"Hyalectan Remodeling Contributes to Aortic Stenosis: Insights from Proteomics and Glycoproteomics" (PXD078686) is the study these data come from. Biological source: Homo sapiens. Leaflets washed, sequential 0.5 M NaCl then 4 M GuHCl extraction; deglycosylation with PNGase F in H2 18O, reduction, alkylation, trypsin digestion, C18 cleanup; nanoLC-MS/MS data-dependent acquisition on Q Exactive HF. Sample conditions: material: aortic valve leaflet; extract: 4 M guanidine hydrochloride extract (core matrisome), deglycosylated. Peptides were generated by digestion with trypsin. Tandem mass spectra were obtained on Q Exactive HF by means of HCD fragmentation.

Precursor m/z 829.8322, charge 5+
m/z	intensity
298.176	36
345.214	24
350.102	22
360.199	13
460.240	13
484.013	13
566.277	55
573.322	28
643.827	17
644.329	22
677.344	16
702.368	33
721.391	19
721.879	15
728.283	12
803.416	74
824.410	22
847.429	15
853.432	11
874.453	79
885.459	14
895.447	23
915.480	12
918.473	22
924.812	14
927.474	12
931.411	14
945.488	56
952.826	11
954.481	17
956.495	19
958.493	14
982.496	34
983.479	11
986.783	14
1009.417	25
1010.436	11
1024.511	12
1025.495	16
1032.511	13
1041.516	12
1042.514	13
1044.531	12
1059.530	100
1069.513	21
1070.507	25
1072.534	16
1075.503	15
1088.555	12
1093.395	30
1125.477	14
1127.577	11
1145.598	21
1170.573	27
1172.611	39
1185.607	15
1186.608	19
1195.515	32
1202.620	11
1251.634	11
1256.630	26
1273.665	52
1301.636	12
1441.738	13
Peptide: TTLTGLRPGTEYGIGVSAVKEDKESNPATINAATELDTPK, probability 90%
Modifications: none
Calculated monoisotopic mass: 4144.1176 Da
Error: +1.7 ppm
Backbone bonds with an ion: 11 of 39
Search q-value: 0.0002
From protein: Tenascin (TNC, P24821)
Location: 950-989
Order taken from the database: T1-K20, E21-A28, T38-K40
Fragment annotation:
298.176 → b3-H2O
345.214 → y3
460.240 → y4
573.322 → y5
702.368 → y6
721.879 → b14-H2O^2
803.416 → y7
874.453 → y8
927.474 → y9-H2O
945.488 → y9
1041.516 → y10-H2O
1042.514 → y10-NH3
1059.530 → y10
1072.534 → y20^2
1127.577 → y21-H2O^2
1172.611 → y11
1256.630 → y12-NH3
1273.665 → y12
Further peaks fit a co-eluting peptide: LKDLNSQADSLMTSSAFDTSQVK (3+, m/z 829.41): y6 677.344, y7 824.410, y8 895.447, y10 1069.513, y11 1170.573, b11 1185.607